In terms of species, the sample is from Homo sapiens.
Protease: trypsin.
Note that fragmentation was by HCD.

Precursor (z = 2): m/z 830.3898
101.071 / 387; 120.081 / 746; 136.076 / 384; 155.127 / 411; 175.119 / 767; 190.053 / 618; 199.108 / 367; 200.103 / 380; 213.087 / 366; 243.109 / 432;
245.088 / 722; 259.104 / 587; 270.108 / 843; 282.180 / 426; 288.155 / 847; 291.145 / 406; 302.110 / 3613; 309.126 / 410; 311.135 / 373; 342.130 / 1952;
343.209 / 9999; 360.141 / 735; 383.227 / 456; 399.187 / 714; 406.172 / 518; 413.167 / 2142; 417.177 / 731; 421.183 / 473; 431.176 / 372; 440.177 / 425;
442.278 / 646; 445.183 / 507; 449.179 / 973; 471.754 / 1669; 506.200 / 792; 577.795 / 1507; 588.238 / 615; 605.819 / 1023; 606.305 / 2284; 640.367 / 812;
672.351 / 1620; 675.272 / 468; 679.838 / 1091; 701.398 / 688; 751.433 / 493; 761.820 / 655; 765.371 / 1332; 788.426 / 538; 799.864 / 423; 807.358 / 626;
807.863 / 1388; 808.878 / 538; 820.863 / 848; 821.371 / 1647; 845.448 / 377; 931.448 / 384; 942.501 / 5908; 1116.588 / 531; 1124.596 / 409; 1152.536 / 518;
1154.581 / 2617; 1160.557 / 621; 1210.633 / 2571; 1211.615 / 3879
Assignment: [+43.0058]-SGGGFGPDPGSGTTVPAR
Match probability: 0.99
Modifications: carbamylation on the N-terminus
Chemical formula: C69H106N22O26
Precursor mass error: +0.1 ppm
Taxon: Homo sapiens
Observed mass: 1658.765 Da
Order not fixed by the main ion series: P7-D8, G12-T14, P16-A17
Peak assignments:
  175.119 y1
  343.209 y3
  442.278 y4
  701.398 y7
  788.426 y8
  845.448 y9
  942.501 y10
  471.754 y10^2
  1154.581 y12
  577.795 y12^2
  606.305 y13^2
  679.838 y14^2
  765.371 y17^2
  245.088 b3
  302.110 b4
  449.179 b5
  506.200 b6
  421.183 a5
  213.087 internal PD
  270.108 internal GPD
  417.177 internal FGPD
  120.081 imm. F